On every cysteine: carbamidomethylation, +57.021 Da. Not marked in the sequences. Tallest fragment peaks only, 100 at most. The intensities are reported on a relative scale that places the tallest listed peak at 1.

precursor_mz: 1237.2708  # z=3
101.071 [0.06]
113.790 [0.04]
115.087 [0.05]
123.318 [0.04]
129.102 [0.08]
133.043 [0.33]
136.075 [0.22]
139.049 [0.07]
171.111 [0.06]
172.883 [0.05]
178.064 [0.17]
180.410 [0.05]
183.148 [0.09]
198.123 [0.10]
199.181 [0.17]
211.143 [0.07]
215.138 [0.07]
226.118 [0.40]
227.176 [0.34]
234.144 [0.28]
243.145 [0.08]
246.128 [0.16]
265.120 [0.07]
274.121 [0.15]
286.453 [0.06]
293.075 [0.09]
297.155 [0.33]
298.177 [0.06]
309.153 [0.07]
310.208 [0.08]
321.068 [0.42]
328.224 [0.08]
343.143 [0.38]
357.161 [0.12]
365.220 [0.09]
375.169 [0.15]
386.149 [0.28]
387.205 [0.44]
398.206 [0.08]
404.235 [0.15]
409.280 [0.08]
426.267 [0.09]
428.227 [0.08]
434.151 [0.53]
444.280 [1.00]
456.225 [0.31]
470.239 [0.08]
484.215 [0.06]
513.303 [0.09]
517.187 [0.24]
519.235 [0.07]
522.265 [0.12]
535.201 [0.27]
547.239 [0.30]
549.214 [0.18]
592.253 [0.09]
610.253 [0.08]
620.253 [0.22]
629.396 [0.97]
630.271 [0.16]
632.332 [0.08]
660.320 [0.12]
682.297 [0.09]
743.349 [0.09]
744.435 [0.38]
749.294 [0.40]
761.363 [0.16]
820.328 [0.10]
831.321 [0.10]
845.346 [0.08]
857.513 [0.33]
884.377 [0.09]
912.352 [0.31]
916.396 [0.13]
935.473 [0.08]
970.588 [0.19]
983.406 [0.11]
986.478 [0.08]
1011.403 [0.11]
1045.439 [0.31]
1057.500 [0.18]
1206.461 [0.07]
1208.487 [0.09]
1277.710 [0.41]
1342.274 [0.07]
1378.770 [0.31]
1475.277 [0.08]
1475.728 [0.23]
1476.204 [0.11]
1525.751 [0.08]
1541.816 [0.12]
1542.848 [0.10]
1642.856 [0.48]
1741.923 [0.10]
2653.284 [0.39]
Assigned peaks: 234.144 -> y2 +SK | 444.280 -> y4 +PL | 629.396 -> y6 +GK | 744.435 -> y7 +D | 857.513 -> y8 +L | 970.588 -> y9 +L | 1277.710 -> y12 +GSY | 1378.770 -> y13 +T | 1541.816 -> y14 +Y | 1642.856 -> y15 +T | 1741.923 -> y16 +V | 2653.284 -> y23 | 1525.751 -> y27++ | 227.176 -> b2 +IL | 387.205 -> b3 +C | 547.239 -> b4 +C | 660.320 -> b5 +I | 761.363 -> b6 +T | 986.478 -> b8 +PQ | 1057.500 -> b9 +A | 129.102 -> y1-H2O | 426.267 -> y4-H2O | 743.349 -> b6-H2O | 199.181 -> a2 | 183.148 -> int. PL-CO | 198.123 -> int. PQ-CO | 211.143 -> int. PL | 215.138 -> int. IT | 226.118 -> int. PQ | 246.128 -> int. LC-CO | 265.120 -> int. TY | 274.121 -> int. LC | 293.075 -> int. CC-CO | 297.155 -> int. PQA | 298.177 -> int. PLS | 321.068 -> int. CC | 357.161 -> int. CIT-H2O | 375.169 -> int. CIT | 386.149 -> int. PQC | 434.151 -> int. LCC | 522.265 -> int. PQAPQ | 535.201 -> int. CCIT | 549.214 -> int. PQCY | 682.297 -> int. PQAPQC | 749.294 -> int. PQCYAE | 101.071 -> imm(Q) | 133.043 -> imm(C(cam)) | 136.075 -> imm(Y)
Potential peptides: {"ILCCITPQAPQCYAEYVTYTGSYLLDGKPLSK": 0.99}
Theoretical neutral mass: 3708.7878 Da
Precursor mass error: +0.8 ppm
Intensity explained: 69%
Cleavages seen: 18 of 31
Residues the ladder does not order: P7-Q8, P10-Y16, G21-Y23, G27-K28, P29-L30, S31-K32

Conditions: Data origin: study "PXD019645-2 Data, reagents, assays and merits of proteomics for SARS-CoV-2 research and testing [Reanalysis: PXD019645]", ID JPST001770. Enzyme used for proteolysis: trypsin. What were the spectra measured on? Orbitrap Fusion Lumos.